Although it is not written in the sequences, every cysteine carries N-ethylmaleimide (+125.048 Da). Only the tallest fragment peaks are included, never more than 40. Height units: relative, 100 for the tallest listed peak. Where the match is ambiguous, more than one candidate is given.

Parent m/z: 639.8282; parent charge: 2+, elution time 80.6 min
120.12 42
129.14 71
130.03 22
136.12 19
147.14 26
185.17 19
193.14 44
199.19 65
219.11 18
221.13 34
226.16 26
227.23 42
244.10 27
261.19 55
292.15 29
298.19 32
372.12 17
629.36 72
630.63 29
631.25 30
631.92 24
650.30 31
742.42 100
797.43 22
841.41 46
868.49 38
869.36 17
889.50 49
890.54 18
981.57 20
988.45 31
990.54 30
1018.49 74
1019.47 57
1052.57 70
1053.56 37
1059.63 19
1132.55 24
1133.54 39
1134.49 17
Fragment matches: Imm-F = 120.12, y(1)-H2O = 129.14, y(1) = 147.14, b(1) = 199.19, y(2)-NH3 = 244.10, y(2) = 261.19, y(3)-H2O or b(6)^2+ = 372.12, b(5) = 629.36, precursor-H2O^2+ = 630.63, y(5) = 650.30, b(6) = 742.42, b(7) = 889.50, b(7) iso1 = 890.54, a(8) = 990.54, b(8) = 1018.49, b(8) iso1 = 1019.47, b(9) = 1132.55
Interpretation: (ac)-RAPFDLFENK (moderate)
Precursor neutral mass: 1277.642 Da

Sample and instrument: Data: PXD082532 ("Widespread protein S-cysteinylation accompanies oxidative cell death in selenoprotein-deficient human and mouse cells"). The study's record names Homo sapiens and Mus musculus. Sample conditions: extract: in-gel tryptic digest. Proteolysis: trypsin. The measurements used Orbitrap Fusion Lumos as the mass spectrometer and HCD for fragmentation. The fragment scans are low resolution (about ±0.5 m/z).